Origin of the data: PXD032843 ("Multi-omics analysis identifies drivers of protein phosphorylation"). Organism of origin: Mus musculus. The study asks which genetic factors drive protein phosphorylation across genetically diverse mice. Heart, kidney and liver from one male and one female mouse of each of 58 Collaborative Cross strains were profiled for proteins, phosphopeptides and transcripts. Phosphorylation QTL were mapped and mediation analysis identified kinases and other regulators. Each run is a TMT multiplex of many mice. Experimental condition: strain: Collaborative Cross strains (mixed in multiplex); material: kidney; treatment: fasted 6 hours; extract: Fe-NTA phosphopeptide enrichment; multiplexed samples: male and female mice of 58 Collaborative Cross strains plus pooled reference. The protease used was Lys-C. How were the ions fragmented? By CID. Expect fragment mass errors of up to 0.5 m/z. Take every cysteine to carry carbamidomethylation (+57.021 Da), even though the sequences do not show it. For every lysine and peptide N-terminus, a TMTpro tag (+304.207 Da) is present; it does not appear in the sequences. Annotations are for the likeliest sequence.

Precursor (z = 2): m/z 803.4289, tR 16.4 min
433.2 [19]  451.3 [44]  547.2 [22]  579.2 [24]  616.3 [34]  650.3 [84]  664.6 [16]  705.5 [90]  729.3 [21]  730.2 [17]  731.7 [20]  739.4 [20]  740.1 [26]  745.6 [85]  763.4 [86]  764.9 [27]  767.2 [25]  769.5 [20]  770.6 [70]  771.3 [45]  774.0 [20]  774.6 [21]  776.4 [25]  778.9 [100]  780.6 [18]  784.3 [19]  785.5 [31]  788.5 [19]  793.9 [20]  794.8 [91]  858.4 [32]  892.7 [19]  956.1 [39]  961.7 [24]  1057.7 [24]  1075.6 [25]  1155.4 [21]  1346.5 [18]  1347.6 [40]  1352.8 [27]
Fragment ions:
433.2 b1
451.3 y1
547.2 b2
579.2 y2
616.3 b3-H3PO4
650.3 y3
729.3 b4-H3PO4
794.8 parent-H2O++
858.4 b5-H3PO4
1075.6 y7-H3PO4
1155.4 b7
Ranked matches: {"QNS(ph)LEAQK": "good, 85%"}
Elemental formula: C53[13C]14H115N14[15N]4O24P; Mass error: +0.8 ppm; Intensity explained: 29%; Bonds covered: 5 of 7; Measured neutral mass: 1604.843 Da; Residues the ladder does not order: S3-E5